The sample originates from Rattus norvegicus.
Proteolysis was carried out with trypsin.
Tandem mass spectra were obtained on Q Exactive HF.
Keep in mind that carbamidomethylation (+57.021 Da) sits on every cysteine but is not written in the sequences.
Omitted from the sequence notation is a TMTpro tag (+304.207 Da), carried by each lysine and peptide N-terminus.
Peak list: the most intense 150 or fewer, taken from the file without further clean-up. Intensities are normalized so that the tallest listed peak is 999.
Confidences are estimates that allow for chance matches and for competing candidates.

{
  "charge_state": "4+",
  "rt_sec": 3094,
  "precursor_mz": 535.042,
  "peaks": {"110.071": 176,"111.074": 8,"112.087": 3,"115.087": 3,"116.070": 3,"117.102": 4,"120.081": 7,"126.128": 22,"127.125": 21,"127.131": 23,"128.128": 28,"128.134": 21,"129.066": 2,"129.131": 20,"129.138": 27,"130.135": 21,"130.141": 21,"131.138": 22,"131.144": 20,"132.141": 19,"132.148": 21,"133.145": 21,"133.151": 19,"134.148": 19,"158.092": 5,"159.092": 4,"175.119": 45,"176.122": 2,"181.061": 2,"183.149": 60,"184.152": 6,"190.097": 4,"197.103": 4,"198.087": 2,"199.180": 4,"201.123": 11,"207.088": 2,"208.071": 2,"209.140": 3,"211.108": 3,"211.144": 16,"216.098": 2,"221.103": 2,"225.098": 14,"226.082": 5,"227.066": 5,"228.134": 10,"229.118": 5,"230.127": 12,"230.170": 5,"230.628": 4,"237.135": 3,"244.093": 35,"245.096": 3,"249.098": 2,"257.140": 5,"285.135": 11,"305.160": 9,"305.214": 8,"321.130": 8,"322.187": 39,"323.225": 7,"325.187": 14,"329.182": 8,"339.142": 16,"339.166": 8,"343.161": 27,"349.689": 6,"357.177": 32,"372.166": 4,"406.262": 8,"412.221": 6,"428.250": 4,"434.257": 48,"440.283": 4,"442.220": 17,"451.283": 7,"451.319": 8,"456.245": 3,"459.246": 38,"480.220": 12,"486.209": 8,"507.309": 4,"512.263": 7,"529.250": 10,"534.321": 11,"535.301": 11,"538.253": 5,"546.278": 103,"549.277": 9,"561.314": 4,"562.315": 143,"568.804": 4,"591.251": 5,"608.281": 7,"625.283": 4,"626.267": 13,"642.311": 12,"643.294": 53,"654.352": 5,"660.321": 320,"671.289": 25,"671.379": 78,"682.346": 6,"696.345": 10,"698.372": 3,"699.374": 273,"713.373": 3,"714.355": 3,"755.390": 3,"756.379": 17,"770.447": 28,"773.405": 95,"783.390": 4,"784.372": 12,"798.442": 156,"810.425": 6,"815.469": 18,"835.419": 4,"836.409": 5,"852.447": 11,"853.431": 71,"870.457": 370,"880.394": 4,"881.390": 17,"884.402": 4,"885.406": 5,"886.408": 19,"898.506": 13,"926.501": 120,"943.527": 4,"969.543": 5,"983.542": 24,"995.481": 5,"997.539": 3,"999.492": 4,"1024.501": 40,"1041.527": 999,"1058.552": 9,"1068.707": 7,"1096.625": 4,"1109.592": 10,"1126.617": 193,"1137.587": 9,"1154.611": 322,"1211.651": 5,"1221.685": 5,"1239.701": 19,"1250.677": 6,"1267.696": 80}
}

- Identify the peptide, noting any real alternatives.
  EQHVQDIIPINSHFR [99%]

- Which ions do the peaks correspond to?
  175.119 is y1, 322.187 is y2, 459.246 is y3, 230.127 is y3(2+), 546.278 is y4, 660.321 is y5, 773.405 is y6, 870.457 is y7, 983.542 is y8, 1096.625 is y9, 1211.651 is y10, 852.447 is y14(2+), 434.257 is b1, 562.315 is b2, 699.374 is b3, 798.442 is b4, 926.501 is b5, 1041.527 is b6, 1154.611 is b7, 1267.696 is b8, 158.092 is y1-NH3, 305.160 is y2-NH3, 442.220 is y3-NH3, 529.250 is y4-NH3, 642.311 is y5-H2O, 643.294 is y5-NH3, 755.390 is y6-H2O, 756.379 is y6-NH3, 853.431 is y7-NH3, 682.346 is b3-NH3, 1024.501 is b6-NH3, 512.263 is b6-H2O(2+), 1137.587 is b7-NH3, 568.804 is b7-H2O(2+), 1250.677 is b8-NH3, 406.262 is a1, 671.379 is a3, 770.447 is a4, 898.506 is a5, 1126.617 is a7, 1239.701 is a8, 183.149 is int(IP-CO), 197.103 is int(SH-CO), 201.123 is int(DI-CO), 207.088 is int(SH-H2O), 209.140 is int(HV-CO), 211.144 is int(IP), 216.098 is int(QD-CO), 225.098 is int(SH), 228.134 is int(VQ), 229.118 is int(DI), 237.135 is int(HV), 244.093 is int(QD), 257.140 is int(HF-CO), 285.135 is int(HF), 321.130 is int(NSH-H2O), 325.187 is int(PIN), 339.142 is int(NSH), 343.161 is int(VQD), 357.177 is int(QDI), 372.166 is int(SHF), 412.221 is int(PINS), 456.245 is int(VQDI), 480.220 is int(HVQD), 486.209 is int(NSHF), 549.277 is int(PINSH), 696.345 is int(PINSHF), 110.071 is immonium H, 112.087 is immonium R-NH3, 120.081 is immonium F, 305.214 is cleaved tag, 126.128 is reporter, 127.125 is reporter, 127.131 is reporter, 128.128 is reporter, 128.134 is reporter, 129.131 is reporter, 129.138 is reporter, 130.135 is reporter, 130.141 is reporter, 131.138 is reporter, 131.144 is reporter, 132.141 is reporter, 132.148 is reporter, 133.145 is reporter, 133.151 is reporter, 134.148 is reporter, 111.074 is immonium H iso1, 176.122 is y1 iso1, 184.152 is int(IP-CO) iso1, 230.628 is y3(2+) iso1, 245.096 is int(QD) iso1

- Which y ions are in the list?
  y1, y2, y3, y4, y5, y6, y7, y8, y9, y10 and y14.

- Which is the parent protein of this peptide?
  Inositol polyphosphate 5-phosphatase OCRL (Ocrl, D3ZGS3), residues 52 to 66.

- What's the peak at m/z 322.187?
  Assignment for m/z 322.187: y2, i.e. the last 2 residues (FR), charge 1+.